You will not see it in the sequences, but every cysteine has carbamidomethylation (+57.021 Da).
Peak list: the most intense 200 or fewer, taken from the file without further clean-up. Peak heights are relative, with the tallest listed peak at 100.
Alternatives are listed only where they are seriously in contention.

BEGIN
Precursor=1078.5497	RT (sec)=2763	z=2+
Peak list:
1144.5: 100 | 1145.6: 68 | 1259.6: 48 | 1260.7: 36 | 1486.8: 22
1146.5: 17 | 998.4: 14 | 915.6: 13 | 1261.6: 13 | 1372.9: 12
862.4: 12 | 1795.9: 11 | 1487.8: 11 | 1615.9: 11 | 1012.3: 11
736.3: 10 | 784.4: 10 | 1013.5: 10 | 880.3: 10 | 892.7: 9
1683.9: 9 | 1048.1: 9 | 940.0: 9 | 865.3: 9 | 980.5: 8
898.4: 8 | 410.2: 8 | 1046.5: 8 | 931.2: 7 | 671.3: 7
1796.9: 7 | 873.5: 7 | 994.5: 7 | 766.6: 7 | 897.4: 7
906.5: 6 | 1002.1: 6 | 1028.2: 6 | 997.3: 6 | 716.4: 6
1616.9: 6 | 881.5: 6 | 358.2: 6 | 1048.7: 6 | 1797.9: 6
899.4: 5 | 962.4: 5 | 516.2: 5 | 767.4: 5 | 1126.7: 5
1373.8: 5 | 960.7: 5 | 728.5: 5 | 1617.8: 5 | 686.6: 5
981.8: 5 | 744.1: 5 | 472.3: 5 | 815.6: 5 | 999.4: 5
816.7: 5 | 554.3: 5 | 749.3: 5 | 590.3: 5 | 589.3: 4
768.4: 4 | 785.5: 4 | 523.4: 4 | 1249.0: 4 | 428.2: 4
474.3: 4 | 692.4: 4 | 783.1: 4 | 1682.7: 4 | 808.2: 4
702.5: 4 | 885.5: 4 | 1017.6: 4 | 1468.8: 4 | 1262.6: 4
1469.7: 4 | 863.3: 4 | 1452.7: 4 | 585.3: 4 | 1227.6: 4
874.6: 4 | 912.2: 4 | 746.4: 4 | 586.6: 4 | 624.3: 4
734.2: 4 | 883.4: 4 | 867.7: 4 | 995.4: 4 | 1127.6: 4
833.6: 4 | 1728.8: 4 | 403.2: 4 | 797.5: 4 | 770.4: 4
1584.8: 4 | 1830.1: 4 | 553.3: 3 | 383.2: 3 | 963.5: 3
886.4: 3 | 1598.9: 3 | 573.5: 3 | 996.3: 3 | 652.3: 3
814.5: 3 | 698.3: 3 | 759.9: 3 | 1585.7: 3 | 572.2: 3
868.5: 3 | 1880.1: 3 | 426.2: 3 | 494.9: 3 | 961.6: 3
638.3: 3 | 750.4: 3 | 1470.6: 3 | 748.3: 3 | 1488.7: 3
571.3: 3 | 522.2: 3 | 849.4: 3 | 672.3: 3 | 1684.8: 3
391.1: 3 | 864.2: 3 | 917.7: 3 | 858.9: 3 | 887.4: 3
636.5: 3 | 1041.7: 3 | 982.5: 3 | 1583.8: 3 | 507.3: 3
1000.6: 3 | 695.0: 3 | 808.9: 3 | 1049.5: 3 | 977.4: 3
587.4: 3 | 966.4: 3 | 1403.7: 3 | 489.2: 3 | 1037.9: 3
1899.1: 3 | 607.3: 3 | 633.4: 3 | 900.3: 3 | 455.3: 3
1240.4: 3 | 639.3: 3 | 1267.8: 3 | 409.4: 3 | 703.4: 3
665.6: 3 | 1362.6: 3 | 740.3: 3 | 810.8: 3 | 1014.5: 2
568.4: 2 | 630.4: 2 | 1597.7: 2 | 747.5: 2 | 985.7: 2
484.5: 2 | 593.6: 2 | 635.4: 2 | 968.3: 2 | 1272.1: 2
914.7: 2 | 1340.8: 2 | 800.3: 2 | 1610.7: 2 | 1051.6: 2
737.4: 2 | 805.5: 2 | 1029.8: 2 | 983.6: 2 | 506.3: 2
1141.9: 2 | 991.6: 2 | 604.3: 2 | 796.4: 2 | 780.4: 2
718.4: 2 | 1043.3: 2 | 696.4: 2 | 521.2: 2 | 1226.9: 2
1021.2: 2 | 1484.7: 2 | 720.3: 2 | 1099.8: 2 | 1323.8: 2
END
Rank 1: YYTIENLDPSSHYVITLK - 99%
Modifications: none; Monoisotopic mass: 2155.0837 Da; Error: +0.5 ppm; Organism: Homo sapiens; Stretches of unproven order: P9-S10, T16-K18
Annotation:
474.3,y4
573.5,y5
736.3,y6
873.5,y7
960.7,y8
1144.5,y10
1259.6,y11
1372.9,y12
1486.8,y13
1615.9,y14
865.3,y15++
1830.1,y16
915.6,y16++
428.2,b3
784.4,b6
897.4,b7
1012.3,b8
1583.8,b13
1682.7,b14
1795.9,b15
898.4,b15++
410.2,b3-H2O
652.3,b5-H2O
880.3,b7-NH3
994.5,b8-H2O
940.0,b16-H2O++
737.4,y6 M+1
785.5,b6 M+1
874.6,y7 M+1
881.5,b7-NH3 M+1
961.6,y8 M+1
1145.6,y10 M+1
1260.7,y11 M+1
1373.8,y12 M+1
1487.8,y13 M+1
1584.8,b13 M+1
1616.9,y14 M+1
1796.9,b15 M+1

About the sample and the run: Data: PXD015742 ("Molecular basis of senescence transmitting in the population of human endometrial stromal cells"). Sample species: Homo sapiens. Protein cleavage by trypsin. Spectrometer: LTQ Orbitrap Velos. Fragment masses are of low resolution, good to about 0.5 m/z.